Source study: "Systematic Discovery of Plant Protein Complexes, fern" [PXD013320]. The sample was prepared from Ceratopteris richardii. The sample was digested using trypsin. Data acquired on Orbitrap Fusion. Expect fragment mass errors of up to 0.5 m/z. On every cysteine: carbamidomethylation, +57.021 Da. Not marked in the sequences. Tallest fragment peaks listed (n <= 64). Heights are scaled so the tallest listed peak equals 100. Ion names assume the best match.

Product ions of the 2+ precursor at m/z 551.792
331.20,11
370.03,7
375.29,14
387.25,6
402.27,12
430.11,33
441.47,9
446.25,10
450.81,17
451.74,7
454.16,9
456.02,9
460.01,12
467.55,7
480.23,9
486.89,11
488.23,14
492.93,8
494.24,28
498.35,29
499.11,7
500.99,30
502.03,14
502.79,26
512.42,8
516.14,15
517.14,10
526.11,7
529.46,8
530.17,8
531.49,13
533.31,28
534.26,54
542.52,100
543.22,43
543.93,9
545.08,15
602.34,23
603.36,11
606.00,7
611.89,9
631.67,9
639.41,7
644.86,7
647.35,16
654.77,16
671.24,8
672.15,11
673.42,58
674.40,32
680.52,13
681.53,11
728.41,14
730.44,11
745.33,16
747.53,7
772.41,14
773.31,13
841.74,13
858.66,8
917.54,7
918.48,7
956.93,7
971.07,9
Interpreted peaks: prec-H2O++ 542.52, y7 673.42, b4 430.11, y7 13C 674.40, y10++ 494.24, y6 602.34, y9++ 450.81, b8 728.41, y4 488.23, y8 772.41, y3 375.29, b3 331.20, y6 13C 603.36
Suggested sequence: DSQVAGGILDK
Confidence: 0.99
Modified residues: none | Theoretical neutral mass: 1101.5666 Da | Bond coverage: 7 of 10 | Source protein: Uncharacterized protein (KP509_07G019100, A0A8T2UCG8) | Residues: 1666-1676 | Protein's organism: Ceratopteris richardii